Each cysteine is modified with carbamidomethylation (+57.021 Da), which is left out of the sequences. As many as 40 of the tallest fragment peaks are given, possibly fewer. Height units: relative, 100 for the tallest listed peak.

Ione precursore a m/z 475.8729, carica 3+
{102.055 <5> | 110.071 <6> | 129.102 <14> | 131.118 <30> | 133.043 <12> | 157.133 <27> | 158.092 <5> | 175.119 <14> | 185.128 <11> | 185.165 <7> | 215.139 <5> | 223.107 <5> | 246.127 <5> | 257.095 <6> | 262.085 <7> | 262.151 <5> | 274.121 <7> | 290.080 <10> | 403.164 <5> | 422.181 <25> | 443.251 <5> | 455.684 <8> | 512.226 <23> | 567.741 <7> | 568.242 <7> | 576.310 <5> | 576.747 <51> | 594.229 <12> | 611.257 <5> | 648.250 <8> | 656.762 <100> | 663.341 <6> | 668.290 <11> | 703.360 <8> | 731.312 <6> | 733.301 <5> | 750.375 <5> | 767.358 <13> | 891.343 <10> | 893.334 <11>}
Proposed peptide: LCELCRGDCSR (0.99)
Chemical formula: C53H92N20O20S3 | Precursor mass error: +0.7 ppm | Intensity explained: 64% | Bonds covered: 8 of 10 | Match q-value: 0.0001 | Order not fixed by the main ion series: C5-R6, G7-D8
Peak identities:
175.119 y1
262.151 y2
422.181 y3
594.229 y5
455.684 y7++
512.226 y8++
576.747 y9++
656.762 y10++
274.121 b2
403.164 b3
158.092 y1-NH3
733.301 y6-NH3
893.334 y7-NH3
567.741 y9-H2O++
648.250 y10-NH3++
246.127 a2
262.085 int(CE-CO)
290.080 int(CE)
102.055 imm E
133.043 imm C(cam)
568.242 y9-H2O++ iso1

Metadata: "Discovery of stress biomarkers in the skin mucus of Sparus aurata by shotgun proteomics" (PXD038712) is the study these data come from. The biological material was derived from Sparus aurata. Conditions of this sample: material: skin mucus; treatment: hypoxia. Digestion: trypsin. Which instrument? Q Exactive.